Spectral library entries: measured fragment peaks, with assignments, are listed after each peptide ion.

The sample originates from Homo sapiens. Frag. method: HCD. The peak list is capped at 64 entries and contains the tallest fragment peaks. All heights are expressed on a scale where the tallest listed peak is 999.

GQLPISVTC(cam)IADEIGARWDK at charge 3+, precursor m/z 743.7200
```
(120.0802;147)
(129.0651;50) <GA internal>
(129.1017;130) <y(1)-H2O>
(133.0422;33) <imm. C(cam)>
(136.0745;89)
(141.0655;36)
(147.1117;41) <y(1)>
(152.0335;42)
(158.0912;32) <a(2)>
(159.0909;248) <imm. W>
(159.1119;47) <SV-CO internal>
(169.0602;299) <b(2)-NH3>
(173.1271;40) <IS-CO internal>
(175.1178;33)
(183.1484;312) <LP-CO internal>
(186.0866;999) <b(2)>
(187.1069;48) <SV internal>
(201.1232;46) <IS internal>
(211.1430;163) <LP internal>
(225.3692;35)
(262.0849;35) <TC(cam) internal>
(272.1727;43)
(280.1638;33) <PIS-H2O internal>
(298.1744;31) <PIS internal>
(299.0601;99)
(299.1709;170) <b(3)>
(318.1794;38)
(351.2008;51)
(369.2500;30)
(379.1942;31) <b(4)-NH3>
(379.2365;38)
(397.2057;47)
(565.2850;47)
(605.9577;30)
(644.3218;128) <y(17)³⁺>
(678.3677;91) <b(7)-NH3>
(732.3740;138) <y(6)>
(738.3598;45)
(767.8625;51) <y(13)²⁺>
(817.4013;43) <y(14)²⁺>
(817.8904;44)
(825.4333;42)
(842.4325;36)
(843.9311;50)
(844.4197;72)
(845.4573;45) <y(7)>
(852.9104;125)
(853.4203;143)
(860.9146;326) <y(15)²⁺>
(880.3640;33)
(908.9415;39) <y(16)-NH3²⁺>
(917.4549;116) <y(16)²⁺>
(957.4723;49) <y(8)-NH3>
(965.9827;333) <y(17)²⁺>
(974.4924;102) <y(8)>
(985.4537;42)
(1022.5290;29) <y(18)²⁺>
(1089.5200;38) <y(9)>
(1098.5691;35)
(1099.5520;44)
(1160.5588;126) <y(10)>
(1433.6571;37) <y(12)>
(1534.7184;110) <y(13)>
(2039.6674;30)
```
Estimated confidence: 99%